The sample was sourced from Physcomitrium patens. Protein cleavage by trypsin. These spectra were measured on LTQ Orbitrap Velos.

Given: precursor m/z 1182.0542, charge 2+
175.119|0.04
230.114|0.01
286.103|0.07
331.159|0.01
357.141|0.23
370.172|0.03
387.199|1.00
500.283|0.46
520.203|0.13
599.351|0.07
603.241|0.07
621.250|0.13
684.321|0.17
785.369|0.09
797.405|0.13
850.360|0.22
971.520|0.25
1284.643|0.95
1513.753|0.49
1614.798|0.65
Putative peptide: (+42.01)-ADGAYTQTTQTPDGSEVVIPDR
Estimated probability: 99%
Other candidates: none close
Formula: C99H155N27O40
Calculated monoisotopic mass: 2362.0925 Da
Intensity explained: 93%
Taxon: Physcomitrium patens
Precursor neutral mass: 2362.094 Da
Peak identities: y1+ 175.12, y3+ 387.20, y4+ 500.28, y5+ 599.35, y9+ 971.52, y12+ 1284.64, y14+ 1513.75, y15+ 1614.80, b3+ 286.10, b4+ 357.14, b5+ 520.20, b6+ 621.25, b8+ 850.36, y3-NH3+ 370.17, b6-H2O+ 603.24, int(TQ) 230.11, int(TQT) 331.16